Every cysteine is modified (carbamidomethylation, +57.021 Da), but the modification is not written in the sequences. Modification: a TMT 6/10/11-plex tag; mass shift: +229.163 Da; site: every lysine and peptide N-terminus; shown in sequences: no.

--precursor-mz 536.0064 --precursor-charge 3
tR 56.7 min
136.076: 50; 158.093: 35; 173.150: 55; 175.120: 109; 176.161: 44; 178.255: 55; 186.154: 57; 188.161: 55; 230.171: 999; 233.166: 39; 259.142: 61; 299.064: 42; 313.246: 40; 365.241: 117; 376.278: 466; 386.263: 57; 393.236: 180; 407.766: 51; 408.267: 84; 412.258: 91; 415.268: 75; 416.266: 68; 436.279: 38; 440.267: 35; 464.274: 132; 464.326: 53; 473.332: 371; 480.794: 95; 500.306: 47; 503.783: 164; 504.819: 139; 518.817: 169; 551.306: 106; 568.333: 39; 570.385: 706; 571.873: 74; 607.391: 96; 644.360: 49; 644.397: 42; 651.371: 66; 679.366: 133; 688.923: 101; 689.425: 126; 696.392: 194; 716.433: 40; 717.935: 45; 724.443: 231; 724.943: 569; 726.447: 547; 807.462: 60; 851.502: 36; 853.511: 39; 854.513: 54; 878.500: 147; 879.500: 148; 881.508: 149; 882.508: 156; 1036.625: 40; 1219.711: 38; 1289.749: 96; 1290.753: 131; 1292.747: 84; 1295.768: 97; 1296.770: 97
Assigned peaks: imm. Y = 136.08 | intact tag = 230.17 | a(1) = 365.24 | y(1) = 376.28 | b(1) = 393.24 | a(2) = 436.28 | b(2) = 464.27 | y(4)++ = 464.33 | y(2) = 473.33 | b(5)++ = 518.82 | b(3) = 551.31 | y(3) = 570.39 | y(6)++ = 571.87 | y(7)++ = 607.39 | internal ASQK = 644.40 | a(4) = 651.37 | b(4) = 679.37 | b(5) = 1036.63
Interpretation: YASQKPPK
Conf.: near certain
Chemical formula: C66[13C]12H127N14[15N]3O18
Calculated mass: 1604.9859 Da
Precursor error: +7.2 ppm
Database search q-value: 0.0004
Protein's organism: Desulfitobacterium hafniense
Order not shown by the fragments: none

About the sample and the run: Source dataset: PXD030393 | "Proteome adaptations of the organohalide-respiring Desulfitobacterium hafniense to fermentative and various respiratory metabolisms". Derived from Desulfitobacterium hafniense DCB-2. Cleaved with trypsin. Which instrument and fragmentation? Orbitrap Fusion Lumos and HCD.